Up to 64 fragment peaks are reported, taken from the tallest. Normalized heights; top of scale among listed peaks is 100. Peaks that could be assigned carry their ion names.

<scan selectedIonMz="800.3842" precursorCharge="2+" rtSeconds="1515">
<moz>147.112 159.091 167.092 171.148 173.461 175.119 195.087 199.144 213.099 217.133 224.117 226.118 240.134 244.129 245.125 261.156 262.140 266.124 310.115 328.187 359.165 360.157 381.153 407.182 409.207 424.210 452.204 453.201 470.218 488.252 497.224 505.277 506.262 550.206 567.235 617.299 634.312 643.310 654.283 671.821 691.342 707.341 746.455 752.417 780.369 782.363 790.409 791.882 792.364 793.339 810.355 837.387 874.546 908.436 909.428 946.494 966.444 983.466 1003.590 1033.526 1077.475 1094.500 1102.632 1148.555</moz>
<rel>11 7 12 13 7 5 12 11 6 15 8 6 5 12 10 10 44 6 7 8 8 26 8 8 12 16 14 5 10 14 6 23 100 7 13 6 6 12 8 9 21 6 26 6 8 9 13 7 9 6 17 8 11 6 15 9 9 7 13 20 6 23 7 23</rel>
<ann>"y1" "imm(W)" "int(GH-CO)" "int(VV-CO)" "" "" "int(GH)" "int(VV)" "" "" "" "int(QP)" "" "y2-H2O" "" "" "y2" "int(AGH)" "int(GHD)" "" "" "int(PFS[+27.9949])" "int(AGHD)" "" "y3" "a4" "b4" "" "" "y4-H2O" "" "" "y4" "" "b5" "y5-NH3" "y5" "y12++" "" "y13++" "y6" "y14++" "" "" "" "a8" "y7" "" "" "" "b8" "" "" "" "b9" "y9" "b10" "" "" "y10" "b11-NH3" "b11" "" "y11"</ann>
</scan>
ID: WAGHDSGVVGQPFS[+27.9949]K
Match confidence: 90%
PTMs: formylation on S14 | Molecular formula: C72H102N20O22 | Explained intensity: 67% | Bonds covered: 13 of 14 | Protein: Major outer membrane protein (PSR69_01765, A0AAX3MBK8) | Position in protein: 199-213 | Species: Fusobacterium nucleatum

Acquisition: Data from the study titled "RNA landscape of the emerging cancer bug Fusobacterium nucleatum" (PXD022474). This sample is of Fusobacterium nucleatum subsp. nucleatum ATCC 23726 origin. Protease: trypsin. For these measurements the instrument was Orbitrap Fusion and fragmentation was done by HCD.